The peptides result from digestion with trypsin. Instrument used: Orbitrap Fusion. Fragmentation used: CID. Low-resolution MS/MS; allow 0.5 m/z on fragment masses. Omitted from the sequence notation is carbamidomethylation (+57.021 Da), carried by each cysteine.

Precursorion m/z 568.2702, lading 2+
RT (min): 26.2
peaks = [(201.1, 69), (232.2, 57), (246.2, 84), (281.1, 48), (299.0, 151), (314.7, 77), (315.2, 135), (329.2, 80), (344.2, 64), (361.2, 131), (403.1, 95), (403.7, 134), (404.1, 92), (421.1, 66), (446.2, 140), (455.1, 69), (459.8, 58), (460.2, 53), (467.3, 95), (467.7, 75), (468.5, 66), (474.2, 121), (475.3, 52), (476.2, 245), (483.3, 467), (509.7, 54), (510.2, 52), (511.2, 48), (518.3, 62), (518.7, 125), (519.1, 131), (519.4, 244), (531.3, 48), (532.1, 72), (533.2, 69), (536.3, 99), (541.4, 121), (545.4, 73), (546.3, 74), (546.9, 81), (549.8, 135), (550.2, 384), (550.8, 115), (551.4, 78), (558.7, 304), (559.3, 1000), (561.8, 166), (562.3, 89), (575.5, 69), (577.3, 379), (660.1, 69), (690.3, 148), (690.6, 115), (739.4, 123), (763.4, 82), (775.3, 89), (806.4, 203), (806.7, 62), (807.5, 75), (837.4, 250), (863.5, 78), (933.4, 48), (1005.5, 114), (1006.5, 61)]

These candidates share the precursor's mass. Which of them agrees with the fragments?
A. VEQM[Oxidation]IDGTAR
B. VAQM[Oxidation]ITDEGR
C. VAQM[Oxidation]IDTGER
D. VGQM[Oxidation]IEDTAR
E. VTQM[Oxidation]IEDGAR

It is B, VAQM[Oxidation]ITDEGR. Per candidate, the matched b and y ions number 4 for A, 13 for B, 10 for C, 3 for D and 10 for E.

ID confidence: almost certain, 99%
Annotated peaks: 232.2 [y2]; 361.2 [y3]; 476.2 [y4]; 577.3 [y5]; 690.3 [y6]; 837.4 [y7]; 483.3 [y8 2+]; 519.1 [y9 2+]; 299.0 [b3]; 446.2 [b4]; 775.3 [b7]; 344.2 [y3-NH3]; 281.1 [b3-H2O]; 541.4 [b5-H2O]